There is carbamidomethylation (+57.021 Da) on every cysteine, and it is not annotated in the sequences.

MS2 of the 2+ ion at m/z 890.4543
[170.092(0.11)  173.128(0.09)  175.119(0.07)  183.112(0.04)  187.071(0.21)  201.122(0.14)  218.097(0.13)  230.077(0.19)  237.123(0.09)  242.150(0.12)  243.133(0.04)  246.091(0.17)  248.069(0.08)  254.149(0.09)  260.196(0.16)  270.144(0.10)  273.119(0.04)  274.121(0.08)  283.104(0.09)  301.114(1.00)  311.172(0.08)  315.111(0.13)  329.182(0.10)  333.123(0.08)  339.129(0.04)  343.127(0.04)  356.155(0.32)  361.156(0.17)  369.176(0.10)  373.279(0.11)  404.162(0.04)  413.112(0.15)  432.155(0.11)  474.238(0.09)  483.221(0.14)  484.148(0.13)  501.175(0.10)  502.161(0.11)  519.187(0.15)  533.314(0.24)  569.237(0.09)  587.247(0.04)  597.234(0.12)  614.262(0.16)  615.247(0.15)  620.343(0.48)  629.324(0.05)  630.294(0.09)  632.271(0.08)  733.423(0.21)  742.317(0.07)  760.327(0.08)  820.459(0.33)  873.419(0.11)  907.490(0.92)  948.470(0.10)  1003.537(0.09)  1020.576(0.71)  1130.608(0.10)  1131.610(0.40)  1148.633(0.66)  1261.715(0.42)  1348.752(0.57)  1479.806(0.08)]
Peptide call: ADNMSLQLSSLSCLLK, confident
Calculated mass: 1778.8907 Da
Cleavages seen: 13 of 15
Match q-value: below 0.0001
Taxon: Ruegeria pomeroyi
Precursor neutral mass: 1778.894 Da
Peak assignments: 173.13 = internal SL-CO, 183.11 = internal SL-H2O, 187.07 = b2, 201.12 = internal SL, 218.10 = internal NM-CO, 230.08 = internal DN, 242.15 = internal LQ, 246.09 = internal NM, 248.07 = internal SC, 260.20 = y2, 273.12 = a3, 274.12 = internal CL, 283.10 = b3-H2O, 301.11 = b3, 311.17 = internal SLQ-H2O, 315.11 = internal NMS-H2O, 329.18 = internal SLQ, 333.12 = internal NMS, 361.16 = internal LSC, 373.28 = y3, 404.16 = a4, 432.16 = b4, 474.24 = internal LSCL, 501.18 = b5-H2O, 502.16 = b5-NH3, 519.19 = b5, 533.31 = y4, 614.26 = b6-H2O, 615.25 = b6-NH3, 620.34 = y5, 632.27 = b6, 733.42 = y6, 742.32 = b7-H2O, 760.33 = b7, 820.46 = y7, 873.42 = b8, 907.49 = y8, 1020.58 = y9, 1131.61 = y10-NH3, 1148.63 = y10, 1261.72 = y11, 1348.75 = y12

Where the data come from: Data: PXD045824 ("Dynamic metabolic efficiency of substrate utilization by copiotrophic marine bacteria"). Species in the dataset: Alteromonas macleodii and Ruegeria pomeroyi DSS-3. Two copiotrophic marine bacteria, Ruegeria pomeroyi DSS-3 and Alteromonas macleodii MIT1002, were grown in batch culture on glucose, acetate, or both at equal carbon equivalents. Growth, uptake, respiration and gene and protein expression were followed through the growth cycle to understand determinants of bacterial growth and carbon use efficiency. Proteomes of biological triplicates were measured by label-free LC-MS/MS. enzyme=trypsin. Spectra from Orbitrap Fusion.